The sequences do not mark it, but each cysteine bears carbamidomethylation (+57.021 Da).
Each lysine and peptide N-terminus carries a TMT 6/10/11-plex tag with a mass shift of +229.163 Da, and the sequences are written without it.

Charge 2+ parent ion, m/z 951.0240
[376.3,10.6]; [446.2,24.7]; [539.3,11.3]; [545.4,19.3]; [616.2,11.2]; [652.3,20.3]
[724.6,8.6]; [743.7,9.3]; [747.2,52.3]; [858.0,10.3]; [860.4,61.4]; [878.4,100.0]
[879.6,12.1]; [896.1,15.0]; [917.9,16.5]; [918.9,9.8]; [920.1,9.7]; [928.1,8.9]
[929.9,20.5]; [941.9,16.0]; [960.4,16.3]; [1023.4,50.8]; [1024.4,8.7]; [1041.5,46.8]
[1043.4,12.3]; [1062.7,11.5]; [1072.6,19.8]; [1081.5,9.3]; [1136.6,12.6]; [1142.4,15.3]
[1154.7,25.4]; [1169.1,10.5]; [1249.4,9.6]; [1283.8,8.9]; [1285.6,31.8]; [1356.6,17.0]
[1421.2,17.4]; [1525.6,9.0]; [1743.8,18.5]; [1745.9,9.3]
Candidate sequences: {"SEVAMLYPELYK": "99%"}
Modifications: only the fixed ones; Monoisotopic mass: 1900.0422 Da; Precursor error: -4.6 ppm; Bonds covered: 9 of 11; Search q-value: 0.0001; Measured neutral mass: 1900.033 Da; Order not fixed by the main ion series: S1-E2, P8-E9
Peak labels: {"376.3": "y1", "446.2": "b2", "539.3": "y2", "616.2": "b4", "652.3": "y3", "747.2": "b5", "860.4": "b6", "878.4": "y5", "879.6": "y5 isotope", "941.9": "p-18^2+", "1023.4": "b7", "1024.4": "b7 isotope", "1041.5": "y6", "1136.6": "y7-18", "1154.7": "y7", "1249.4": "b9", "1285.6": "y8", "1356.6": "y9", "1525.6": "b11"}

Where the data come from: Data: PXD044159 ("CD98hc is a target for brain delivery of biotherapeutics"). The sample derives from Homo sapiens. The protein sample was treated with trypsin for digestion. Instrument: Orbitrap Fusion, CID. Low-resolution MS/MS; allow 0.5 m/z on fragment masses.